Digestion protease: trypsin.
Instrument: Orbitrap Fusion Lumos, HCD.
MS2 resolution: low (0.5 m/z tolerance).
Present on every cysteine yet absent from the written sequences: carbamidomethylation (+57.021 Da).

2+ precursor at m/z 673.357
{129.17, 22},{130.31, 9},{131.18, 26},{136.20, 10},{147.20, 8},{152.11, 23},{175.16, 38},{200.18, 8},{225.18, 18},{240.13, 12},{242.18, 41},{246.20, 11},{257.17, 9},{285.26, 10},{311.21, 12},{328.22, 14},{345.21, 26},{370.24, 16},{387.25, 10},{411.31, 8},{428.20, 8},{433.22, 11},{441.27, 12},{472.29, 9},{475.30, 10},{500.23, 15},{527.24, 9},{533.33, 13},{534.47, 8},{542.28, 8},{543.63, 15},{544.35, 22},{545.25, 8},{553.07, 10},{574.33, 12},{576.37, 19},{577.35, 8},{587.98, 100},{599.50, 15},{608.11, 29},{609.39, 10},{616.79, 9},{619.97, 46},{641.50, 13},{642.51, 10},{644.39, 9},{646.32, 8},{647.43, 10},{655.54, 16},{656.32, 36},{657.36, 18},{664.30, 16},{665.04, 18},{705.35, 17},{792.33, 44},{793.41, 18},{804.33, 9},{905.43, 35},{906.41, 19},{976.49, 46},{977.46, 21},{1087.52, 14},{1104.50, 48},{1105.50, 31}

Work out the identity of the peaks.
147.20 y1+; 475.30 y4+; 576.37 y5+; 705.35 y6+; 792.33 y7+; 905.43 y8+; 976.49 y9+; 1104.50 y10+; 616.79 y11++; 242.18 b2+; 370.24 b3+; 441.27 b4+; 129.17 y1-H2O+; 1087.52 y10-NH3+; 225.18 b2-NH3+; 664.30 precursor-H2O++; 577.35 y5+ isotope; 793.41 y7+ isotope; 906.41 y8+ isotope; 977.46 y9+ isotope; 1105.50 y10+ isotope

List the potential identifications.
LQQALSETGRDK
Estimated confidence: 99%
Next best: none found

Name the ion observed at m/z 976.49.
The peak at m/z 976.49 is assigned to y9+, which represents the last 9 residues (ALSETGRDK), charge 1+.

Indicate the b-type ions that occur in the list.
b2, b3 and b4.

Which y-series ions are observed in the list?
y1, y4, y5, y6, y7, y8, y9, y10 and y11.

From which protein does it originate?
Esterase YjfP (yjfP, P39298), residues 208 to 219.